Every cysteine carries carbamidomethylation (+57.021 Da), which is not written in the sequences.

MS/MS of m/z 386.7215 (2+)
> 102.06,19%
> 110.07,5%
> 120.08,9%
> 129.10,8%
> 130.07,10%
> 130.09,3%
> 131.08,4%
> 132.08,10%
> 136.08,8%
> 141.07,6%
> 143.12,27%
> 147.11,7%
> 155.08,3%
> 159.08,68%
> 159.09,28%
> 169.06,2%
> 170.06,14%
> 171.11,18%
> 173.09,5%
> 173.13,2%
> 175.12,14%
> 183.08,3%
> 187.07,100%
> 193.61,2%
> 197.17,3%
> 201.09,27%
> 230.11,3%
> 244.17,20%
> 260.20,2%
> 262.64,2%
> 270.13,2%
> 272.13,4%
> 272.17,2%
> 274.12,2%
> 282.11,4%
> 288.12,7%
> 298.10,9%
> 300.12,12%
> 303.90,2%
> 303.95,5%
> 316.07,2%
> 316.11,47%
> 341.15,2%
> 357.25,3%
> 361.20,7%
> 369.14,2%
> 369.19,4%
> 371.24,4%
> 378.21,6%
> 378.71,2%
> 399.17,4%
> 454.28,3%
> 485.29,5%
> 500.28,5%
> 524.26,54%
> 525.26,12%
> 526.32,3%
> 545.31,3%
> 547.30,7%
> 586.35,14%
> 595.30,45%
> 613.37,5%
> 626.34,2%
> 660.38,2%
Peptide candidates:
1. TGALSAPR (55%)
2. SALEVPR via the M+1 peak (20%)
3. something else (25%)
Measured neutral mass: 771.428 Da
Annotation under the best match:
> 102.06,19% (n/a)
> 110.07,5% (n/a)
> 120.08,9% (n/a)
> 129.10,8% (n/a)
> 130.07,10% (n/a)
> 130.09,3% (n/a)
> 131.08,4% (a2)
> 132.08,10% (n/a)
> 136.08,8% (n/a)
> 141.07,6% (b2-H2O)
> 143.12,27% (n/a)
> 147.11,7% (n/a)
> 155.08,3% (n/a)
> 159.08,68% (b2)
> 159.09,28% (n/a)
> 169.06,2% (n/a)
> 170.06,14% (n/a)
> 171.11,18% (n/a)
> 173.09,5% (n/a)
> 173.13,2% (n/a)
> 175.12,14% (y1)
> 183.08,3% (n/a)
> 187.07,100% (n/a)
> 193.61,2% (n/a)
> 197.17,3% (n/a)
> 201.09,27% (n/a)
> 230.11,3% (b3)
> 244.17,20% (n/a)
> 260.20,2% (n/a)
> 262.64,2% (n/a)
> 270.13,2% (n/a)
> 272.13,4% (n/a)
> 272.17,2% (y2)
> 274.12,2% (n/a)
> 282.11,4% (n/a)
> 288.12,7% (n/a)
> 298.10,9% (n/a)
> 300.12,12% (n/a)
> 303.90,2% (n/a)
> 303.95,5% (n/a)
> 316.07,2% (n/a)
> 316.11,47% (n/a)
> 341.15,2% (n/a)
> 357.25,3% (n/a)
> 361.20,7% (n/a)
> 369.14,2% (n/a)
> 369.19,4% (n/a)
> 371.24,4% (n/a)
> 378.21,6% (prec-NH3 2+)
> 378.71,2% (n/a)
> 399.17,4% (n/a)
> 454.28,3% (n/a)
> 485.29,5% (n/a)
> 500.28,5% (n/a)
> 524.26,54% (n/a)
> 525.26,12% (n/a)
> 526.32,3% (n/a)
> 545.31,3% (n/a)
> 547.30,7% (n/a)
> 586.35,14% (n/a)
> 595.30,45% (n/a)
> 613.37,5% (n/a)
> 626.34,2% (n/a)
> 660.38,2% (n/a)

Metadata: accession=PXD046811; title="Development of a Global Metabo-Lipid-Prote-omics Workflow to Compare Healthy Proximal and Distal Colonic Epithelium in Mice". The biological source of the sample is Mus musculus. The sample: genotype: wild type; health: healthy. Proteolysis was carried out with trypsin. Setup: Q Exactive HF-X, HCD.